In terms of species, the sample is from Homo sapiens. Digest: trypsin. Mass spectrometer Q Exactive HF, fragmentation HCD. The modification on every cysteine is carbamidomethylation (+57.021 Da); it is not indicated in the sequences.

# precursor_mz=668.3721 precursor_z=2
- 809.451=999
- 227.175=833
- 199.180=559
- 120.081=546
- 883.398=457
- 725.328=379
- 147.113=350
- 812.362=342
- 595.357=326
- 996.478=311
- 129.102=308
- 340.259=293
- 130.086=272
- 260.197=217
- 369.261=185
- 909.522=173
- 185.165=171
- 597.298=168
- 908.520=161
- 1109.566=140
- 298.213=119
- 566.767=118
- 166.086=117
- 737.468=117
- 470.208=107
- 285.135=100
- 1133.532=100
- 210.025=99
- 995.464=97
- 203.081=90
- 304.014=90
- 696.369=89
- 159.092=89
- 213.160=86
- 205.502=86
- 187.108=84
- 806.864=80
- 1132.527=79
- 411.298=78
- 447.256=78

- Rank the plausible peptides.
  LLLLASPSACYK - 0.99

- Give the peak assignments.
  147.11 [y1]; 470.21 [y3]; 725.33 [y6]; 812.36 [y7]; 883.40 [y8]; 996.48 [y9]; 1109.57 [y10]; 227.18 [b2]; 340.26 [b3]; 129.10 [y1-H2O]; 130.09 [y1-NH3]; 199.18 [a2]; 298.21 [int LLA]; 411.30 [int LLLA]

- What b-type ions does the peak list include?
  b2 and b3.

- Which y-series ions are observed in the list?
  y1, y3, y6, y7, y8, y9 and y10.

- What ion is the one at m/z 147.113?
  The identity of the m/z 147.113 peak is y1: the last residue (K), charge 1+.

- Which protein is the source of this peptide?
  Inactive protein-arginine deiminase type-6 (PADI6, Q6TGC4), residues 501 to 512.